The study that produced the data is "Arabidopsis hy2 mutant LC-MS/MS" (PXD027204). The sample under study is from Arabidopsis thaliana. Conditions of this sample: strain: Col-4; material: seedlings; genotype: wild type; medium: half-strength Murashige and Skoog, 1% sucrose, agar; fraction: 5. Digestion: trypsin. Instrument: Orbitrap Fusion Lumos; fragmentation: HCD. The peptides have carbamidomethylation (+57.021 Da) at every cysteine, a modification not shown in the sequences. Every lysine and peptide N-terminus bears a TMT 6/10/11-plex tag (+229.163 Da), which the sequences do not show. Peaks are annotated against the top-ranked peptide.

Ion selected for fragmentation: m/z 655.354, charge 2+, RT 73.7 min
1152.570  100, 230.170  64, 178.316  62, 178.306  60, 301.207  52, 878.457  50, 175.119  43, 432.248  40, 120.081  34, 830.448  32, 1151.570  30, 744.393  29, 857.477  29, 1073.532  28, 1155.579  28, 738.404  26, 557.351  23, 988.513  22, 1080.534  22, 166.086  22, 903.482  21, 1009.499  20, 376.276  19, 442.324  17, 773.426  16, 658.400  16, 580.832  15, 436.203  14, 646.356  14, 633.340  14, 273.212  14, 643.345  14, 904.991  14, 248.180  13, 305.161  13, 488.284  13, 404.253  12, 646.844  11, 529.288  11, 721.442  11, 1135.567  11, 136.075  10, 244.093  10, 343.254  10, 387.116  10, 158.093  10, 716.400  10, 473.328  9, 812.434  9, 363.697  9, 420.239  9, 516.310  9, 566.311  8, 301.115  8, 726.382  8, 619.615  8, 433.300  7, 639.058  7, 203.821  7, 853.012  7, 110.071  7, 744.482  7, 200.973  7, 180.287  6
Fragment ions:
230.170 cleaved tag
301.207 b1
878.457 y7
175.119 y1
432.248 b2
120.081 imm(F)
744.393 b5
857.477 b6
988.513 b7
1009.499 y8
436.203 y3-NH3
273.212 a1
643.345 b4
305.161 y2-NH3
404.253 a2
646.844 prec-NH3++
158.093 y1-NH3
716.400 a5
566.311 y4
726.382 b5-H2O
Likeliest peptide: AMPNTLMFR 0.99
PTMs: only the fixed ones
Molecular formula: C55[13C]4H97N14[15N]O14S2
Theoretical neutral mass: 1308.6885 Da
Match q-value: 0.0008
Neutral mass: 1308.693 Da